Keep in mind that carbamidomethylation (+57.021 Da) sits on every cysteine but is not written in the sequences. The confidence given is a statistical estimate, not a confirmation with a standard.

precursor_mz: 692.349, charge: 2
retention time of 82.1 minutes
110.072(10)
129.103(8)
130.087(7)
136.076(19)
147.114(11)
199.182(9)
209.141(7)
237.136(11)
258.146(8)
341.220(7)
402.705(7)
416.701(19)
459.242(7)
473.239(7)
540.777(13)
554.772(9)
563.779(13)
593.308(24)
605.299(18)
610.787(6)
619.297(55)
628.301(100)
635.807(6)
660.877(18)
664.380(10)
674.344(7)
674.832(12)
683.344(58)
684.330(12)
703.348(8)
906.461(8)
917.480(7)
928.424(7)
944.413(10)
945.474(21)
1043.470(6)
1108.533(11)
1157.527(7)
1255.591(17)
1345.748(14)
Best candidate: ILNVPQELYEK with a calcium ion in place of two protons (+37.947 Da); the site is not settled (probable, 90%)
Protein's organism: Homo sapiens
Observed mass: 1382.683 Da
Peak assignments: 147.114: y1, 944.413: y7, 1043.470: y8, 1157.527: y9, 635.807: y10++, 341.220: b3, 945.474: b8, 1108.533: b9, 129.103: y1-H2O, 130.087: y1-NH3, 258.146: y2-H2O, 199.182: a2, 917.480: a8, 683.344: parent-H2O++, 136.076: Imm-Y

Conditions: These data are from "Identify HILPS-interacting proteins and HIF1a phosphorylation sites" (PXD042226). Sample source (organism): Homo sapiens. Recorded for this sample: material: RNA pull-down eluate; treatment: bait: biotinylated antisense HILPS RNA (control). Digestion: trypsin. For these measurements the instrument was Q Exactive and fragmentation was done by HCD.